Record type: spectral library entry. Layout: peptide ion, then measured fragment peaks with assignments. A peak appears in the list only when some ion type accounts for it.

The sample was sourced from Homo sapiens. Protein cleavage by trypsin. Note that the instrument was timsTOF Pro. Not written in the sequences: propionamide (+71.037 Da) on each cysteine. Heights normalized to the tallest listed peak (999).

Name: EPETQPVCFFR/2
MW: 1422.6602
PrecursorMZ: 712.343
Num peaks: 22
322.186 27 y2
338.136 92 b3-18
359.156 29 int ETQ
371.176 20 int PVC
420.220 29 y6^2
420.720 30 y6^2 iso1
439.186 128 b4-18
456.211 63 int PETQ
469.259 86 y3
526.260 26 y8-17^2
567.244 71 b5-18
585.256 73 b5
638.811 30 y10-18^2
639.303 74 y10-17^2
643.304 200 y4
703.335 29 prec-18^2
763.365 24 b7-18
839.424 999 y6
950.456 61 y7-17
967.484 130 y7
1068.531 57 y8
1197.566 32 y9
Match confidence: high, 99%

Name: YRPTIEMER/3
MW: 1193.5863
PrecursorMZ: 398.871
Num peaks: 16
287.137 100 y2-17
303.150 315 b2-17
304.160 143 y2
320.173 176 b2
417.227 41 b3
435.203 526 y3
490.279 325 a4
500.262 358 b4-18
518.274 988 b4
546.235 473 y4-18
547.225 119 y4-17
564.246 999 y4
603.364 486 a5
631.362 331 b5
677.334 57 y5
760.363 49 y6-18
Match confidence: high, 99%